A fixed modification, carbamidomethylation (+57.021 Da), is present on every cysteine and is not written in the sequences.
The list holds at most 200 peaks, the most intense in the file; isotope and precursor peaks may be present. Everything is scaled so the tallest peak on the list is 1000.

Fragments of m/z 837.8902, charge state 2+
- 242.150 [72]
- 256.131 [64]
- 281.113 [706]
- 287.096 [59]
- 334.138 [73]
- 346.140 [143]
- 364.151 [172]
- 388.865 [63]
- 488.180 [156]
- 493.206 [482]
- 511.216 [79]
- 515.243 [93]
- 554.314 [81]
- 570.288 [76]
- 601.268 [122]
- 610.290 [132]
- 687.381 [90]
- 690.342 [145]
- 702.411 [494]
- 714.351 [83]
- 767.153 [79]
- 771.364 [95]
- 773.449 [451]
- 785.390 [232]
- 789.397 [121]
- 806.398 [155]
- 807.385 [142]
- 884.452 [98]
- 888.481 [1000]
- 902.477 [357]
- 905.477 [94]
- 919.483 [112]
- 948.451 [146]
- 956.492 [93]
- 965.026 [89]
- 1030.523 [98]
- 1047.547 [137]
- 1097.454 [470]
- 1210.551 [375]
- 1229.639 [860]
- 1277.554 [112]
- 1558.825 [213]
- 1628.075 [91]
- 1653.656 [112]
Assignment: DFTFVCPTEIIAFD (very strong)
PTMs: only the fixed ones
Calculated mass: 1673.7647 Da
Bonds covered: 7 of 13
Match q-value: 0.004
From protein: Alkyl hydroperoxide reductase C (ahpC, P21762)
Organism: Helicobacter pylori
Observed mass: 1673.766 Da
Specificity: one end was not made by the enzyme
Order not shown by the fragments: D1-T3, P7-E9, I11-A12, F13-D14
Peak identities:
281.113,y(2)
493.206,b(4)-H2O
1097.454,b(9)
1210.551,b(10)
364.151,b(3)
488.180,internal CPTE
346.140,b(3)-H2O
610.290,b(5)
905.477,y(8)
511.216,b(4)
334.138,y(3)-H2O

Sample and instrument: Bacterial cell lysates digested with trypsin, with phosphopeptide analysis; LC-MS/MS on Q Exactive and TripleTOF 5600 instruments. Experimental condition: organism: Helicobacter pylori. Proteolysis: trypsin.